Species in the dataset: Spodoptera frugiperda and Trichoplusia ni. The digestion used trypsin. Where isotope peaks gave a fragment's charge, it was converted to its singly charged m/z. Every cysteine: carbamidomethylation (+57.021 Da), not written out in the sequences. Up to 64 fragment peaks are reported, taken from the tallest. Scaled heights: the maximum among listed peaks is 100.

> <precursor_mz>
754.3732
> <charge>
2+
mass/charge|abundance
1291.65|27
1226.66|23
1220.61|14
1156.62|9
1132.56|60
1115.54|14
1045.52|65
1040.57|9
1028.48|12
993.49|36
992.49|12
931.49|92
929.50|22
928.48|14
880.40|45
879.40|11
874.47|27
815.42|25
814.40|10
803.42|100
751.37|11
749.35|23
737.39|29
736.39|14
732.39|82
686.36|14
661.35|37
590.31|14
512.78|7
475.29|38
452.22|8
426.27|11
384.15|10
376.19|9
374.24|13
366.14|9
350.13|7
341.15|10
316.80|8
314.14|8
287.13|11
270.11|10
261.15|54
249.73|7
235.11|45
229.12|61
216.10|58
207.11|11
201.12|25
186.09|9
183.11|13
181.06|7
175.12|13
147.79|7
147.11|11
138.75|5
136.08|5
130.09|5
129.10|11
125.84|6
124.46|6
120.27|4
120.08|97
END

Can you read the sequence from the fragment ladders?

The precursor ion at m/z 754.3732 carries charge 2+, so its neutral mass is 1506.732 Da.

We read the y series from the C-terminus, starting from water plus a proton (19.018):
y1 147.11: +128.09 = K
y2 261.15: +114.04 = N
y3 374.24: +113.09 = L/I
y4 475.29: +101.05 = T
y5 590.31: +115.02 = D
y6 661.35: +71.04 = A
y7 732.39: +71.04 = A
y8 803.42: +71.03 = A
y9 874.47: +71.05 = A
y10 931.49: +57.02 = G
y11 1045.52: +114.03 = N
y12 1132.56: +87.04 = S
Delta mass, final y ion to intact peptide (MH+): 375.18 = unidentified residues

b series read N-terminus first; origin at a proton (1.007):
b2 229.12: +228.11 = perhaps D + L/I, or E + V, or M + P (order unknown)
b3 376.19: +147.07 = F

These steps get as far as [228.11 Da]FSNGAAAADTLNK, leaving the gaps open. L stands for leucine or isoleucine, which have the same mass.

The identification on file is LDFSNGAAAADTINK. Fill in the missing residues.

228.11 = LD (calculated 228.111)
Peptide mass: 1506.731 Da (calculated).

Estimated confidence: 0.99
Fragment annotation: 120.08 (F immonium) | 129.10 (y1-18) | 130.09 (y1-17) | 147.11 (y1) | 201.12 (a2) | 207.11 (internal-FS-28) | 229.12 (b2) | 235.11 (internal-FS) | 261.15 (y2) | 314.14 (internal-NGAA) | 350.13 (internal-DFS) | 374.24 (y3) | 376.19 (b3) | 475.29 (y4) | 590.31 (y5) | 661.35 (y6) | 732.39 (y7) | 803.42 (y8) | 874.47 (y9) | 931.49 (y10) | 1028.48 (y11-17) | 1045.52 (y11) | 1115.54 (y12-17) | 1132.56 (y12)